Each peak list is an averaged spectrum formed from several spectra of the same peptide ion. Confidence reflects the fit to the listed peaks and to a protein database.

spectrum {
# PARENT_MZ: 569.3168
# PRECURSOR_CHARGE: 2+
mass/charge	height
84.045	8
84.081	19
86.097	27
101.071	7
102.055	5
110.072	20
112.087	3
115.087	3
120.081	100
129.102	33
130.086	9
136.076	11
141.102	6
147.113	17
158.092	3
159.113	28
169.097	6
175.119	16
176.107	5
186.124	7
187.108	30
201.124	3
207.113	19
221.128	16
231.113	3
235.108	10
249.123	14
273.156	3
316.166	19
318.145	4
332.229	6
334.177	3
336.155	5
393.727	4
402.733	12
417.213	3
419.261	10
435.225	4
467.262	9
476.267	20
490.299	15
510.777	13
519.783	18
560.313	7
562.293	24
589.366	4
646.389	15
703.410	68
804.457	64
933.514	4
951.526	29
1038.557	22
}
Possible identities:
1) VSFTGGVASGKK	0.99
PTMs: none
Chemical formula: C50H84N14O16
Monoisotopic mass: 1136.6190 Da
Share of listed intensity explained: 83%
Protein match: Betaine aldehyde dehydrogenase (betB, P17445)
Location: 225-236
Species: Escherichia coli
Order not shown by the fragments: G10-K11
Interpreted peaks: {"84.081": "imm K-17", "120.081": "imm F", "129.102": "y1-18", "130.086": "y1-17", "147.113": "y1", "159.113": "a2", "169.097": "b2-18", "186.124": "int(GK)", "187.108": "b2", "207.113": "int(SF-28)", "221.128": "int(FT-28)", "231.113": "int(FT-18)", "235.108": "int(SF)", "249.123": "int(FT)", "273.156": "int(SGK)", "316.166": "b3-18", "318.145": "int(SFT-18)", "332.229": "y3", "334.177": "b3", "336.155": "int(SFT)", "393.727": "y9-18^2", "402.733": "y9^2", "417.213": "b4-18", "419.261": "y4", "435.225": "b4", "467.262": "y10-18^2", "476.267": "y10^2", "490.299": "y5", "510.777": "y11-18^2", "519.783": "y11^2", "560.313": "parent-18^2", "589.366": "y6", "646.389": "y7", "703.410": "y8", "804.457": "y9", "933.514": "y10-18", "951.526": "y10", "1038.557": "y11"}

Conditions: The biological material was derived from Escherichia coli. Fragmentation: HCD.